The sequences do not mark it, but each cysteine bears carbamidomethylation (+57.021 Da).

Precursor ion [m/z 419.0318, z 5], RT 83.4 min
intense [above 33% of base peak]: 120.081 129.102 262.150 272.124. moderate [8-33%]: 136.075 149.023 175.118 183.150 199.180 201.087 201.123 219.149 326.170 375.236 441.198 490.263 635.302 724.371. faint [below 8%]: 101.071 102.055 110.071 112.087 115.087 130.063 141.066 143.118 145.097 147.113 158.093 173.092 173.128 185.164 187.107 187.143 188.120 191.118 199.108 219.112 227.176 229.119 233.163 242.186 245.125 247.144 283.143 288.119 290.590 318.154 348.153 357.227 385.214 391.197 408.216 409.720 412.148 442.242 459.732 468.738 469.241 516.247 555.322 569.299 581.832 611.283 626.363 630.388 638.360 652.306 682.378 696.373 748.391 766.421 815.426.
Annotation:
- 175.12: y1
- 262.15: y2
- 375.24: y3
- 188.12: y3++
- 490.26: y4
- 815.43: y7
- 408.22: y7++
- 247.14: b2
- 635.30: b5
- 318.15: b5++
- 748.39: b6
- 468.74: b8++
- 158.09: y1-NH3
- 245.13: y2-NH3
- 357.23: y3-H2O
- 459.73: b8-H2O++
- 219.15: a2
- 173.13: internal IS-CO
- 201.12: internal IS
- 229.12: internal LD
- 242.19: internal LK
- 326.17: internal PLD
- 441.20: internal PLDD
- 110.07: imm. H
- 112.09: imm. R-NH3
- 120.08: imm. F
- 469.24: b8++ isotope
Best match: FVNHHISTVLKPLDDLSR 0.99
Formula: C94H151N27O27; Monoisotopic mass: 2090.1273 Da; Error: -2.2 ppm; Intensity explained: 50%; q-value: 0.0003; Stretches of unproven order: F1-V2, N3-H5, S7-T8, V9-K11, P12-D14

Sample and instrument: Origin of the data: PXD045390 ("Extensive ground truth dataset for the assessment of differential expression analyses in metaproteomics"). The protease used was trypsin. Data were collected with HCD fragmentation on Orbitrap Exploris 480.